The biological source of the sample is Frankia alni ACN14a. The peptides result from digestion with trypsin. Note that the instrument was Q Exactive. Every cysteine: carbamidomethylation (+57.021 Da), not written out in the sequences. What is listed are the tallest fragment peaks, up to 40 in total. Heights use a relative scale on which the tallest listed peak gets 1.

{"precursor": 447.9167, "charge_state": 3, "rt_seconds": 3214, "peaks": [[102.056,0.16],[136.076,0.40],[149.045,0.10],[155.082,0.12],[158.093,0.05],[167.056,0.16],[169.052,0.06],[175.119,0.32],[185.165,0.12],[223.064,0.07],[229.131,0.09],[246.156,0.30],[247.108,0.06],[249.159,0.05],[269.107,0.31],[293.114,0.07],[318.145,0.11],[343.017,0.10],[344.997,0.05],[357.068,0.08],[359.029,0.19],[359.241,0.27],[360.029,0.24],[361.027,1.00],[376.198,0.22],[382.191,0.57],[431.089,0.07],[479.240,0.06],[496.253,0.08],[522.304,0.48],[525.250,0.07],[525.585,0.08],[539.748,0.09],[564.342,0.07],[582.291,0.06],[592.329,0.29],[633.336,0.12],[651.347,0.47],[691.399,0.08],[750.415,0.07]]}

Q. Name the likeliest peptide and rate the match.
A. MHLPLVEYLAR - 0.99

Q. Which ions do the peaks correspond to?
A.
m/z 175.119: y1 +R
m/z 246.156: y2 +A
m/z 359.241: y3 +L
m/z 522.304: y4 +Y
m/z 651.347: y5 +E
m/z 750.415: y6 +V
m/z 269.107: b2 +MH
m/z 382.191: b3 +L
m/z 479.240: b4 +P
m/z 592.329: b5 +L
m/z 691.399: b6 +V
m/z 158.093: y1-NH3
m/z 229.131: y2-NH3
m/z 633.336: y5-H2O
m/z 293.114: EY internal
m/z 102.056: immonium E
m/z 136.076: immonium Y

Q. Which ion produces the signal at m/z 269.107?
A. m/z 269.107 is labelled b2, which refers to the first 2 residues (MH), charge 1+.